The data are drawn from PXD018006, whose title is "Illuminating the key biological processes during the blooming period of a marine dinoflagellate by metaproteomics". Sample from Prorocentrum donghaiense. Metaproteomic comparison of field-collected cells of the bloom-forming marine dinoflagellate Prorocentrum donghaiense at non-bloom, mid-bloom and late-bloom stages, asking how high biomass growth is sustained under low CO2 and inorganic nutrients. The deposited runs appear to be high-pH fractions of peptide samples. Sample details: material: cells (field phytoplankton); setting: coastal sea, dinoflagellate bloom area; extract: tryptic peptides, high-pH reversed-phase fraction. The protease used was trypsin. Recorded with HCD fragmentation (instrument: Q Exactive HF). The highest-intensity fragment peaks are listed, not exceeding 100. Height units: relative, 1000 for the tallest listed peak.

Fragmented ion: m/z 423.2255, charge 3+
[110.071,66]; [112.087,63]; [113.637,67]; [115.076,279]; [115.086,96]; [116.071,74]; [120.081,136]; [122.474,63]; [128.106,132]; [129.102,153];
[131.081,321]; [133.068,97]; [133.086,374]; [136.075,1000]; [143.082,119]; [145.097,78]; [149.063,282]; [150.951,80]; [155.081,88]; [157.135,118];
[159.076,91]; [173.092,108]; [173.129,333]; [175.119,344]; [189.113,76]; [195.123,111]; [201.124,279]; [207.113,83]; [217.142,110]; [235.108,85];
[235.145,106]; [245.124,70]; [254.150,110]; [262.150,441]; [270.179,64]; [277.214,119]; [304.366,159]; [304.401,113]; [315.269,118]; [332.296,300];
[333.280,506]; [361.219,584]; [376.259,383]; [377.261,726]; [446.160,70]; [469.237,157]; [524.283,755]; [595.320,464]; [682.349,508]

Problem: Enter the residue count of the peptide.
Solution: Residues: 13.

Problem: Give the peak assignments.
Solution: 175.119 y1; 262.150 y2; 361.219 y3; 524.283 y4; 595.320 y5; 682.349 y6; 201.124 b2; 245.124 y2-NH3; 254.150 b3-H2O; 469.237 b6-H2O; 173.129 a2; 115.086 internal AA-CO; 131.081 internal SA-CO; 143.082 internal AA; 145.097 internal TA-CO; 155.081 internal TA-H2O; 159.076 internal SA; 173.092 internal TA; 207.113 internal AY-CO; 235.108 internal AY; 112.087 imm. R-NH3; 136.075 imm. Y

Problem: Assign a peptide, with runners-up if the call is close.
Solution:
- VTAAGSVSAYVSR [confident]